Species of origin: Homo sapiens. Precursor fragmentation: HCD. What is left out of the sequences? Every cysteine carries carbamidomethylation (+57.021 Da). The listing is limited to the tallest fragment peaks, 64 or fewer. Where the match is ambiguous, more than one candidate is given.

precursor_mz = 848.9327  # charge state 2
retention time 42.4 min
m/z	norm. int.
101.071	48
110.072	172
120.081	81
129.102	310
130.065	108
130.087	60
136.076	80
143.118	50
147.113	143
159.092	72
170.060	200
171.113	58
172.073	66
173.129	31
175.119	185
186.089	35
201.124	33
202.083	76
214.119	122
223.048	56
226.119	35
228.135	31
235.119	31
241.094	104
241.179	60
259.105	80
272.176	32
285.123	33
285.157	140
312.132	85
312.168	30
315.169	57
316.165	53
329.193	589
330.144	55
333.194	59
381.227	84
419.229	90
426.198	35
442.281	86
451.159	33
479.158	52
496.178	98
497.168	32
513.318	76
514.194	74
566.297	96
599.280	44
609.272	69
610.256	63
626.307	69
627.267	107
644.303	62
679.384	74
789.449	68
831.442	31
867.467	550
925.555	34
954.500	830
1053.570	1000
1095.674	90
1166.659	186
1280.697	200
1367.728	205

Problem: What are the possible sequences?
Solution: GNSASNIVSPQEALPGR
Certainty: confident, 99%

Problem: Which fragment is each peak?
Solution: {"175.119": "y1", "329.193": "y3", "442.281": "y4", "513.318": "y5", "867.467": "y8", "954.500": "y9", "1053.570": "y10", "1166.659": "y11", "1280.697": "y12", "1367.728": "y13", "172.073": "b2", "259.105": "b3", "330.144": "b4", "644.303": "b7", "312.168": "y3-NH3", "241.094": "b3-H2O", "312.132": "b4-H2O", "514.194": "b6-NH3", "627.267": "b7-NH3", "202.083": "internal-NS", "226.119": "internal-PQ", "228.135": "internal-NI", "315.169": "internal-SNI", "426.198": "internal-PQEA", "101.071": "immonium Q"}